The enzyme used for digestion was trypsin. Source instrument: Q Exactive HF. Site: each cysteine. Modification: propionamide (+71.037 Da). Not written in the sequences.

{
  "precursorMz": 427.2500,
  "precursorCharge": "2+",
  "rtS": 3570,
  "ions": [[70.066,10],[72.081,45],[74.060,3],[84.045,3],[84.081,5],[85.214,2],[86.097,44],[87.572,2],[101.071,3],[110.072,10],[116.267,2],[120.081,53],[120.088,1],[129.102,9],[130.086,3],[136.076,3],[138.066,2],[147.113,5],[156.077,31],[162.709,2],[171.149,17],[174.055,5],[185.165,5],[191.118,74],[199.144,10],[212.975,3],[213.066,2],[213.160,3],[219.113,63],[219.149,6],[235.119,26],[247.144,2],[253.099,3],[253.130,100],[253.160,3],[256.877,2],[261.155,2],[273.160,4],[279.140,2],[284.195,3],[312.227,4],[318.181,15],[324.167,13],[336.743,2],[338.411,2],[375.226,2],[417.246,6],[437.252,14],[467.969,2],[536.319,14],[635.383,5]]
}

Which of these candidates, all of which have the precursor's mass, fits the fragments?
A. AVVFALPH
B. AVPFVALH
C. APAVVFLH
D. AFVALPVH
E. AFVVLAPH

E, which is AFVVLAPH.

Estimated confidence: 0.99
Matched peaks: 70.066 imm(P), 72.081 imm(V), 86.097 imm(L/I), 110.072 imm(H), 120.081 imm(F), 138.066 y1-H2O, 156.077 y1, 171.149 internal VV-CO, 185.165 internal VL-CO, 191.118 a2, 199.144 internal VV, 213.160 internal VL, 219.113 b2, 219.149 internal FV-CO, 235.119 y2-H2O, 247.144 internal FV, 253.130 y2, 284.195 internal VLA, 312.227 internal VVL, 318.181 b3, 324.167 y3, 417.246 b4, 437.252 y4, 536.319 y5, 635.383 y6